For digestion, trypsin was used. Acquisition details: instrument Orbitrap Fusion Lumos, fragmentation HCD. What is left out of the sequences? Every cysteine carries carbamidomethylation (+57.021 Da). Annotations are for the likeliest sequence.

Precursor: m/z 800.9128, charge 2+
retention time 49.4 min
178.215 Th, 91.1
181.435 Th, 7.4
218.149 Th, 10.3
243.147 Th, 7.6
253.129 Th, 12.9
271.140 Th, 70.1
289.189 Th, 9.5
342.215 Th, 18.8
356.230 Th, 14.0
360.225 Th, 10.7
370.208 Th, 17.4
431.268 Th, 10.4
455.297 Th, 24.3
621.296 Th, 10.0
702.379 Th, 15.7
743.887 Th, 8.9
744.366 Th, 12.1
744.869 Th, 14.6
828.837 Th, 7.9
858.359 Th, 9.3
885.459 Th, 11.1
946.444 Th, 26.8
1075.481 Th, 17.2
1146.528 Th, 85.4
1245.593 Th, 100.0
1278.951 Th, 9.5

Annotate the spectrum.
218.149 y2 +AK, 289.189 y3 +A, 360.225 y4 +A, 431.268 y5 +A, 702.379 y8 +AEA, 946.444 y10 +DE, 1075.481 y11 +E, 1146.528 y12 +A, 1245.593 y13 +V, 744.366 y14^2+ +K[GG], 356.230 b2 +IK[GG], 455.297 b3 +V, 621.296 b11^2+, 342.215 y4-H2O, 744.869 y14^2+ M+1

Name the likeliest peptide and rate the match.
IK[GG]VAEDEAEAAAAAK
Confidence: near certain, 99%
Other contenders: n/a

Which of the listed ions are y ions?
y2, y3, y4, y5, y8, y10, y11, y12, y13 and y14.

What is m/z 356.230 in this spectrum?
You are looking at b2 at m/z 356.230, which corresponds to the first 2 residues (IK), charge 1+.